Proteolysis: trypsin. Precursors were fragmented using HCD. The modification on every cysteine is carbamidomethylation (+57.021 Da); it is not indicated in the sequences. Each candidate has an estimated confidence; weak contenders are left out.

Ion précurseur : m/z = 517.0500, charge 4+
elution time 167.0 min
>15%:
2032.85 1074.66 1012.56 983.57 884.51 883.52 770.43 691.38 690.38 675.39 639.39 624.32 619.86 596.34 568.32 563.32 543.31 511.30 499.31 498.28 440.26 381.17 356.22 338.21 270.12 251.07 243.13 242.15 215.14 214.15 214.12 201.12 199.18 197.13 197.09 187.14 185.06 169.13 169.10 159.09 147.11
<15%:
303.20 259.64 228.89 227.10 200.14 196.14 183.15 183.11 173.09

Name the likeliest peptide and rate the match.
VNLTGTIQLLEIMKAHGVK
Confidence: firm, 99%
Also possible: none found

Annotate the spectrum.
147.11: y1, 303.20: y3, 440.26: y4, 511.30: y5, 639.39: y6, 770.43: y7, 883.52: y8, 1012.56: y9, 563.32: y10²⁺, 619.86: y11²⁺, 983.57: y18²⁺, 214.12: b2, 675.39: y12-NH3²⁺, 197.09: b2-NH3, 568.32: b6-H2O, 187.14: int(LT-CO), 197.13: int(LT-H2O), 200.14: int(KA), 214.15: int(IQ-CO), 215.14: int(LT), 242.15: int(IQ), 243.13: int(LE), 338.21: int(LLE-H2O), 356.22: int(LLE)